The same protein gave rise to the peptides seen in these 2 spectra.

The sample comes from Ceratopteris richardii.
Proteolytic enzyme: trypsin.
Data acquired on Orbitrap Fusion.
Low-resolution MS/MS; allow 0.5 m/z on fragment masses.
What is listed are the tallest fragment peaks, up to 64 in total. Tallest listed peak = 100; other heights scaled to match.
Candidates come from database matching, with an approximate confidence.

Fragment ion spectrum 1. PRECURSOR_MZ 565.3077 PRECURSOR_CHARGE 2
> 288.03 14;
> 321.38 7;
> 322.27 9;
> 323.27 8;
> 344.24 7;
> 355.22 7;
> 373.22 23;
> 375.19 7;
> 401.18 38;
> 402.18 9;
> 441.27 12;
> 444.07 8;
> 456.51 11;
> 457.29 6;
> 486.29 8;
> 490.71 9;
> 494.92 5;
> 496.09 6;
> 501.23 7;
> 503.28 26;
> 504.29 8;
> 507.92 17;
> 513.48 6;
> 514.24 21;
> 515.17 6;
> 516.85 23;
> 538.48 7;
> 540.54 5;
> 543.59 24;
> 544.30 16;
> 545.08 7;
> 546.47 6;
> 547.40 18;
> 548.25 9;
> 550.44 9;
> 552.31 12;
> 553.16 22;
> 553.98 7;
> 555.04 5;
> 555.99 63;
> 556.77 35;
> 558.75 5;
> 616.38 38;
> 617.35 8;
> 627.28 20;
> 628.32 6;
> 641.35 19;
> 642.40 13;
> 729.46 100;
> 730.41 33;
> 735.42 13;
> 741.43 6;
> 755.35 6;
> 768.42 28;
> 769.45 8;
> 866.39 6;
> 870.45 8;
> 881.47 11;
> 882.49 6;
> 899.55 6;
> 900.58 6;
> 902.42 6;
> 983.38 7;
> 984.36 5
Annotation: y3 +DIK = 375.19, y4 +Q = 503.28, y5 +I = 616.38, y6 +L = 729.46, y8 +GI = 899.55, y9^2 +D = 507.92, b3 +DDG = 288.03, b4 +I = 401.18, b5 +L = 514.24, b6 +I = 627.28, b7 +Q = 755.35, b8 +D = 870.45, b9 +I = 983.38, a4 = 373.22, precursor-H2O^2 = 555.99, b4 13C = 402.18, y4 13C = 504.29, b5 13C = 515.17, y5 13C = 617.35, b6 13C = 628.32, y6 13C = 730.41, b9 13C = 984.36
Peptide: DDGILIQDIK
Probability: 99%
Competing matches: none

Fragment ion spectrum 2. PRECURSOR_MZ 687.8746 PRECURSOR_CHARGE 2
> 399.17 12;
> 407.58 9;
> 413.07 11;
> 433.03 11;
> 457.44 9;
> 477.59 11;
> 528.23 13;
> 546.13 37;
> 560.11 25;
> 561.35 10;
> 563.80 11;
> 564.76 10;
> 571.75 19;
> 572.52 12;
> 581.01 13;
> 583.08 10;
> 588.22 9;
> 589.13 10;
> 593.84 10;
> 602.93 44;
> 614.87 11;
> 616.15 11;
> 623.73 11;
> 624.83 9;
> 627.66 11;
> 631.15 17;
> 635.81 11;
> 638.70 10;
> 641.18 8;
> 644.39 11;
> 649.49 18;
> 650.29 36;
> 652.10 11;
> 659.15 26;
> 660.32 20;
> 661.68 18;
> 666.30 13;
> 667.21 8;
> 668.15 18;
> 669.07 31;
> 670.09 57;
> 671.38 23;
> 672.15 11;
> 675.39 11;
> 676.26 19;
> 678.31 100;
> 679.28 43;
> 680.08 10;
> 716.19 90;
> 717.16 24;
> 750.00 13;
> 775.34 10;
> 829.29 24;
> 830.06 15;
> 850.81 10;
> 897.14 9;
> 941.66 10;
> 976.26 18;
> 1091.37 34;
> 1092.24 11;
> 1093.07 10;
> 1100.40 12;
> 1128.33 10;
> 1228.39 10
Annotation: y3 +HEK = 413.07, y4 +F = 560.11, y6 +GV = 716.19, y7 +I = 829.29, y8 +F = 976.26, y9 +D = 1091.37, y10^2 +L = 602.93, b4 = 399.17, b5 +F = 546.13, b11 = 1228.39, b6-H2O or y5-H2O = 641.18, y6 13C = 717.16, y9 13C = 1092.24
Peptide: GLLDFIGVFHEK
Probability: 99%
Competing matches: none

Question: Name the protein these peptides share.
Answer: DUF3598 domain-containing protein (KP509_03G040100, A0A8T2UZ78).

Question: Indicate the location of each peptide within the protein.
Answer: GLLDFIGVFHEK (217-228), DDGILIQDIK (285-294).

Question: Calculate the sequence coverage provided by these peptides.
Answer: Coverage: 22 of 381 residues, 6%.